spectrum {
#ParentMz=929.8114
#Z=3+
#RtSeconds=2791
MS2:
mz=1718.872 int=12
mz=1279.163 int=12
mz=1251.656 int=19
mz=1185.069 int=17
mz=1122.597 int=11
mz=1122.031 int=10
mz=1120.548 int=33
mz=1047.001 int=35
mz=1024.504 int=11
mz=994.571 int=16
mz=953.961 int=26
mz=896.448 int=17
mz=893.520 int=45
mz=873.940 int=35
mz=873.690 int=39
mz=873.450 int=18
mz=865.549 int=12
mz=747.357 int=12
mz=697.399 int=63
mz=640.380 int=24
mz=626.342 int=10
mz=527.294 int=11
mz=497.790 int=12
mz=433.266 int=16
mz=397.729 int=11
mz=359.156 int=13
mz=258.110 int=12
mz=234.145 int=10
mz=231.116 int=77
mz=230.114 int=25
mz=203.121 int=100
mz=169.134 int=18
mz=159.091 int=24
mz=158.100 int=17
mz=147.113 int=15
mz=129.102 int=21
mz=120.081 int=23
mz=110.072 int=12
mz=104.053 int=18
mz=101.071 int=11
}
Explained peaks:
147.113  y1 +K
397.729  y7^2
1024.504  y9 +DD
1718.872  y15
1279.163  y23^2
231.116  b2 +MV
129.102  y1-18
1120.548  y10-17
1185.069  b21-17^2
203.121  a2
101.071  Q immonium
104.053  M immonium
110.072  H immonium
159.091  W immonium
Best hit: MVVSMTLGLHPWIANIDDTQYLAAK [0.60]; else something else [0.40]

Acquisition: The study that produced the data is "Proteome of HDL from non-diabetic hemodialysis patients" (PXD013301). The sample derives from Homo sapiens. Sample conditions: material: HDL from plasma; clinical group: hemodialysis, non-diabetic. Proteins were proteolysed with trypsin. What were the spectra measured on? Q Exactive.